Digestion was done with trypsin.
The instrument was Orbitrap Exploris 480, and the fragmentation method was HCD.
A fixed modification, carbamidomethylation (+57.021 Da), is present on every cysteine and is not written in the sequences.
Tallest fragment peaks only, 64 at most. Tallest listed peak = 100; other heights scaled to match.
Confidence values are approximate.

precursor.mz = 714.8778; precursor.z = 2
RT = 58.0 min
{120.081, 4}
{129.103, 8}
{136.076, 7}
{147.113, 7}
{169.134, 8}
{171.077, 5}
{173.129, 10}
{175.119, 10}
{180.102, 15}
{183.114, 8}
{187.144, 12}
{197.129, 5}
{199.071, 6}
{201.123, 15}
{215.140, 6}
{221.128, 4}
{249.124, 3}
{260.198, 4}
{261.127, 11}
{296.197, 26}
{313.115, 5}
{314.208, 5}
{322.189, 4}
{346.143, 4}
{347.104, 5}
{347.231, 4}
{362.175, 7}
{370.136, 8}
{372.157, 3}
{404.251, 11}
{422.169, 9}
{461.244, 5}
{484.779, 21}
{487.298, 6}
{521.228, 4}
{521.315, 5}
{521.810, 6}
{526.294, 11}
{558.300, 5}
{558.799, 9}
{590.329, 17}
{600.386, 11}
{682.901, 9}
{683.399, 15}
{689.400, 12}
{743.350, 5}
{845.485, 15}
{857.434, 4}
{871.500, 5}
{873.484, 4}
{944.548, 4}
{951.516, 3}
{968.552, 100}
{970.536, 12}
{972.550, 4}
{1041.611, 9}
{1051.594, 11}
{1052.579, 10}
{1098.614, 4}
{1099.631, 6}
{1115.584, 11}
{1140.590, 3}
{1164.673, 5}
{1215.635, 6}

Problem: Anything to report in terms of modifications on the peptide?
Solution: Yes. Modification(s): formylation on K7.

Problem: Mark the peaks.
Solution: y1 +K (147.113); y2 +I (260.198); y3 +S (347.231); y4 +G (404.251); y5 +W (590.329); y6 +V (689.400); y7 +K(fo) (845.485); y8 +V (944.548); y9 +P (1041.611); y9^2+ (521.315); y10 +G (1098.614); y1-H2O (129.103); b2-H2O (199.071); b3-H2O (313.115); b4-H2O (370.136); b7-NH3^2+ (362.175)

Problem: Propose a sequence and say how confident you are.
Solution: ESNGPVK(fo)VWGSIK, probable

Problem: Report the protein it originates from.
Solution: Superoxide dismutase [Cu-Zn] (SOD1, P00441), residues 25 to 37.